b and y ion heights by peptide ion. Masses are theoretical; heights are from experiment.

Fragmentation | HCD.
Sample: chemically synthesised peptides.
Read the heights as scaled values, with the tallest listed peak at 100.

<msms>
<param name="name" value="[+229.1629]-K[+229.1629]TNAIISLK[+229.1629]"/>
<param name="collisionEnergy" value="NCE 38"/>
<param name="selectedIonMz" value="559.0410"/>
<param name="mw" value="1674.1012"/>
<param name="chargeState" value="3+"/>
<mass>294.2177 344.7415 376.2757 401.7630 437.2816 489.3598 493.8236 494.3236 550.3656 576.3918 587.4281 593.8817 650.4236 688.4758 689.4759 802.5599 873.5558 986.6399 987.6400 1088.6876 1099.7240 1186.7560</mass>
<y>8 7 41 47 99 22 100 41 45 81 4 25 4 4 65 15 13 11 7 4 6 2</y>
<ion>"b1++" "b2++" "y1+" "b3++" "b4++" "y2+" "b5++" "y7++" "b6++" "y3+" "b1+" "b7++" "b8++" "b2+" "y4+" "y5+" "b4+" "b5+" "y7+" "y8+" "b6+" "b7+"</ion>
</msms>

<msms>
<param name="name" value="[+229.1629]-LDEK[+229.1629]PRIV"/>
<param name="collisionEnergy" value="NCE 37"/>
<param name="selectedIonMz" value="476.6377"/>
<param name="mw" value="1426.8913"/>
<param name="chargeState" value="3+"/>
<mass>118.0863 231.1703 343.2543 421.2947 458.2812 472.7945 484.3242 485.8160 521.3209 543.3295 599.3714 1085.6516</mass>
<y>4 6 8 18 60 100 17 65 7 15 2 2</y>
<ion>"y1+" "y2+" "b1+" "y5++" "b2+" "b4++" "y4+" "y6++" "b5++" "y7++" "b6++" "y7+"</ion>
</msms>

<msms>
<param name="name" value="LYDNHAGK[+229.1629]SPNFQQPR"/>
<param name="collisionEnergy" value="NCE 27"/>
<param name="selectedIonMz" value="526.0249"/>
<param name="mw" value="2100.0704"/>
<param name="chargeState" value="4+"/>
<mass>136.5895 175.1190 272.1717 277.1547 338.1823 400.2303 443.7301 476.2474 528.2889 532.6250 564.8036 570.6393 608.3196 608.9816 656.8460 663.3361 665.8751 675.3573 694.3858 713.8674 729.9044 787.4017 789.4002 798.4338 851.4310 886.4530 973.4850</mass>
<y>2 70 46 13 9 65 7 11 65 33 11 17 28 48 9 100 13 54 67 44 76 9 20 13 13 35 15</y>
<ion>"y2++" "y1+" "y2+" "b2+" "y5++" "y3+" "y7++" "b11+++" "y4+" "y12+++" "b8++" "y13+++" "b9++" "y14+++" "b10++" "y15+++" "y9++" "y5+" "y10++" "b11++" "y11++" "b12++" "y6+" "y12++" "b13++" "y7+" "y8+"</ion>
</msms>

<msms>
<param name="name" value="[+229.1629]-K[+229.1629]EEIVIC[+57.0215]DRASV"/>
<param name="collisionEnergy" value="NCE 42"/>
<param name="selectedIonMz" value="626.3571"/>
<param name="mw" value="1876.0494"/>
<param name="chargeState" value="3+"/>
<mass>118.0863 205.1183 294.2177 358.7390 423.2603 432.2565 479.8023 529.3365 547.2834 585.8785 587.4281 665.8939 707.3141 723.4073 801.4579 820.3982 845.5133 919.4666 958.5974 1032.5507 1057.6658 1161.5933 1290.6359</mass>
<y>8 14 9 30 100 37 64 59 5 22 6 2 12 14 5 19 8 10 5 6 6 4 5</y>
<ion>"y1+" "y2+" "b1++" "b2++" "b3++" "y4+" "b4++" "b5++" "y5+" "b6++" "b1+" "b7++" "y6+" "b8++" "b9++" "y7+" "b3+" "y8+" "b4+" "y9+" "b5+" "y10+" "y11+"</ion>
</msms>

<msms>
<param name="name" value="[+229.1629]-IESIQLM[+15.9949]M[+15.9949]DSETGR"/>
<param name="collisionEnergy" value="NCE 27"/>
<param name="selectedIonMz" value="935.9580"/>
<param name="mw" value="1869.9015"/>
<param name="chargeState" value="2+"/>
<mass>175.1190 232.1404 333.1881 343.2543 462.2307 472.2969 549.2627 559.3289 664.2897 672.4130 800.4716 811.3251 913.5556 958.3605 1060.5909 1071.4446 1199.5031 1312.5872 1322.6533 1399.6191 1528.6617</mass>
<y>11 9 28 43 6 43 100 21 8 29 34 5 24 5 7 7 6 2 11 6 6</y>
<ion>"y1+" "y2+" "y3+" "b1+" "y4+" "b2+" "y5+" "b3+" "y6+" "b4+" "b5+" "y7+" "b6+" "y8+" "b7+" "y9+" "y10+" "y11+" "b9+" "y12+" "y13+"</ion>
</msms>

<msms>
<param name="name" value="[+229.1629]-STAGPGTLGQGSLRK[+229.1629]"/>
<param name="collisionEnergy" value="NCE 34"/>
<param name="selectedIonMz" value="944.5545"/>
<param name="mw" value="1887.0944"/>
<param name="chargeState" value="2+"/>
<mass>317.2022 376.2757 418.2499 487.8009 489.2870 532.3768 546.3085 645.4609 671.9039 700.3827 732.4929 735.9331 756.9202 786.4570 789.5144 801.4304 914.5145 917.5730 971.5359 974.5944 1087.6785 1099.5945 1188.7262 1243.6479 1245.7477 1342.8004 1356.7321 1399.8219 1470.8590 1512.8331 1571.9066</mass>
<y>76 100 85 5 75 11 79 12 19 34 7 12 18 13 17 35 35 9 8 34 21 14 16 10 12 56 13 69 47 13 30</y>
<ion>"b1+" "y1+" "b2+" "y7++" "b3+" "y2+" "b4+" "y3+" "y11++" "b6+" "y4+" "y13++" "b14++" "y14++" "y5+" "b7+" "b8+" "y6+" "b9+" "y7+" "y8+" "b10+" "y9+" "b12+" "y10+" "y11+" "b13+" "y12+" "y13+" "b14+" "y14+"</ion>
</msms>

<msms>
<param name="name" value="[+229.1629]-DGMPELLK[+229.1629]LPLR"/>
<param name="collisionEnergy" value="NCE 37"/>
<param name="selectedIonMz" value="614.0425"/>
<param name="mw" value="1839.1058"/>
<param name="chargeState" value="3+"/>
<mass>175.1190 345.1971 385.2558 402.2186 428.3025 484.8445 498.3398 533.2591 541.3866 654.4343 671.8939 719.9545 728.4359 748.4652 759.3544 776.9623 833.5043 855.5977 872.4385 968.6818 985.5226 1081.7659 1307.8612</mass>
<y>100 28 55 19 12 11 18 70 55 55 96 5 84 58 55 7 50 14 20 11 8 7 11</y>
<ion>"y1+" "b1+" "y3+" "b2+" "y5++" "y6++" "y4+" "b3+" "y7++" "y9++" "b8++" "y10++" "b9++" "y11++" "b5+" "b10++" "b11++" "y5+" "b6+" "y6+" "b7+" "y7+" "y9+"</ion>
</msms>

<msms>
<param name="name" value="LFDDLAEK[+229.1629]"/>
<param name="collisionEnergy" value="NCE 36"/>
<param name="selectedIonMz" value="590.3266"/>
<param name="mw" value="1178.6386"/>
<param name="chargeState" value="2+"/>
<mass>261.1598 376.1867 376.2757 491.2137 505.3183 576.3555 689.4395 804.4664 919.4934 1066.5618</mass>
<y>16 7 46 13 66 100 26 21 45 4</y>
<ion>"b2+" "b3+" "y1+" "b4+" "y2+" "y3+" "y4+" "y5+" "y6+" "y7+"</ion>
</msms>

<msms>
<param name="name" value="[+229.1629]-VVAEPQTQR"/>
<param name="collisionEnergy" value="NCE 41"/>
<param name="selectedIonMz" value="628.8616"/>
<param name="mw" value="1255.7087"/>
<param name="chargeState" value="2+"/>
<mass>175.1190 303.1775 329.2386 404.2252 428.3070 499.3441 532.2838 628.3867 629.3365 725.4395 758.3792 829.4163 853.4981 928.4847 954.5458</mass>
<y>37 6 40 4 25 31 2 39 100 3 4 15 8 29 2</y>
<ion>"y1+" "y2+" "b1+" "y3+" "b2+" "b3+" "y4+" "b4+" "y5+" "b5+" "y6+" "y7+" "b6+" "y8+" "b7+"</ion>
</msms>

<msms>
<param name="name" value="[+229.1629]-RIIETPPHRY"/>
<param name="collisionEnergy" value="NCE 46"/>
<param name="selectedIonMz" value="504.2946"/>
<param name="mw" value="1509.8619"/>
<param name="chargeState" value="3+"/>
<mass>182.0812 193.6393 250.1813 306.7234 338.1823 371.2447 386.2713 421.7685 470.2949 475.2412 499.3554 563.3062 572.2939 669.3467 741.4821</mass>
<y>12 71 11 17 24 63 25 100 15 22 9 12 87 52 32</y>
<ion>"y1+" "b1++" "b2++" "b3++" "y2+" "b4++" "b1+" "b5++" "b6++" "y3+" "b2+" "y9++" "y4+" "y5+" "b4+"</ion>
</msms>

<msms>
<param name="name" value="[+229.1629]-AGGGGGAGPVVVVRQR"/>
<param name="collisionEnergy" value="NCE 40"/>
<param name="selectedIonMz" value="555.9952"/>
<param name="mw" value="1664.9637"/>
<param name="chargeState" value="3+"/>
<mass>175.1190 230.1430 279.6772 301.2073 303.1775 329.2114 358.2288 378.7456 415.2502 459.2786 472.2717 476.8062 505.3169 529.2932 540.8354 558.3470 569.3462 586.3146 597.8569 626.3677 654.8784 657.3517 682.4040 683.3891 714.3732 746.4333 811.4260 855.5523 910.4944 952.6050 1080.6637 1108.6312 1137.6851 1207.6996 1308.7495</mass>
<y>31 1 2 10 11 2 4 6 4 4 6 12 11 9 3 10 2 56 2 4 5 24 7 21 100 9 1 4 12 4 1 1 1 1 1</y>
<ion>"y1+" "y3++" "y4++" "b1+" "y2+" "y5++" "b2+" "y6++" "b3+" "y3+" "b4+" "y8++" "y9++" "b5+" "y10++" "y4+" "y11++" "b6+" "y12++" "y13++" "y14++" "b7+" "b14++" "y15++" "b8+" "b15++" "b9+" "y7+" "b10+" "y8+" "y10+" "b12+" "y11+" "b13+" "y14+"</ion>
</msms>

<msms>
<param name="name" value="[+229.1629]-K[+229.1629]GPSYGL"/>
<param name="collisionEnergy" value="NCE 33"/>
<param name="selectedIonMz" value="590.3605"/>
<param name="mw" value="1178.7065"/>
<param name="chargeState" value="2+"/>
<mass>132.1019 189.1234 352.1867 414.7708 496.3025 524.8132 536.2715 587.4281 593.2930 644.4496 828.5344</mass>
<y>2 5 5 59 100 80 5 17 8 6 2</y>
<ion>"y1+" "y2+" "y3+" "b4++" "b5++" "b6++" "y5+" "b1+" "y6+" "b2+" "b4+"</ion>
</msms>

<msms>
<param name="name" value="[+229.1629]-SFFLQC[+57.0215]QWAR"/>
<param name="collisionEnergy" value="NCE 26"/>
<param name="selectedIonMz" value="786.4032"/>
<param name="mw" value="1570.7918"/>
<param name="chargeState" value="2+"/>
<mass>175.1190 246.1561 317.2022 432.2354 464.2707 560.2939 611.3391 720.3246 724.4232 848.3832 852.4817 961.4672 1012.5123 1108.5356 1140.5709 1255.6041 1397.6874</mass>
<y>100 13 69 14 79 26 79 42 87 57 86 49 23 79 94 77 77</y>
<ion>"y1+" "y2+" "b1+" "y3+" "b2+" "y4+" "b3+" "y5+" "b4+" "y6+" "b5+" "y7+" "b6+" "y8+" "b7+" "y9+" "b9+"</ion>
</msms>